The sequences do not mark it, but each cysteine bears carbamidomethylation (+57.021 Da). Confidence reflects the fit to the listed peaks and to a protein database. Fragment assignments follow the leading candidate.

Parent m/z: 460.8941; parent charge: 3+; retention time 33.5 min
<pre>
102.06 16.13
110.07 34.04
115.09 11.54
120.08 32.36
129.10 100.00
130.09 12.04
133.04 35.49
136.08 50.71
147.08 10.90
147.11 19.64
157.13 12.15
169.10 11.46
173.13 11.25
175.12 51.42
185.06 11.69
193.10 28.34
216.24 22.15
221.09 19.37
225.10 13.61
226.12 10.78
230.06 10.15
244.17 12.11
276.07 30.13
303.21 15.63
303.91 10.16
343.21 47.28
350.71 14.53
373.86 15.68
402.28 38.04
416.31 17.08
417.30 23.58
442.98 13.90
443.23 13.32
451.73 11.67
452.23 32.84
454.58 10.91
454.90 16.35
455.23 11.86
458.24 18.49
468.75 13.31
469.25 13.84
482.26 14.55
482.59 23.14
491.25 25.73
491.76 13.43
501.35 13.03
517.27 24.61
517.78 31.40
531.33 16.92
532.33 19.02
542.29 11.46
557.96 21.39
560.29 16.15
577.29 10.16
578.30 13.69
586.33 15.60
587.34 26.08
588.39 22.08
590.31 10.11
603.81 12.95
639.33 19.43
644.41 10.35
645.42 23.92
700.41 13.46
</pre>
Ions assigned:
175.12  y1 +R
303.21  y2 +K
402.28  y3 +V
501.35  y4 +V
588.39  y5 +S
491.76  y8^2+ +SFC
560.29  y9^2+ +H
373.86  y9^3+
603.81  y10^2+ +S
147.08  a2
110.07  Imm-H
120.08  Imm-F
133.04  Imm-C(cam)
Best candidate: SSSHSFCSVVKR (secure, 99%)
Chemical formula: C57H93N19O19S
Precursor error: -0.8 ppm
Explained intensity: 24%
Bonds covered: 8 of 11
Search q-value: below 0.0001
Observed mass: 1379.660 Da
Order not fixed by the main ion series: S5-C7

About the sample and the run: Biological source: Mus musculus. Proteolytic enzyme: trypsin. MS2 spectra: HCD, acquired on Q Exactive HF-X.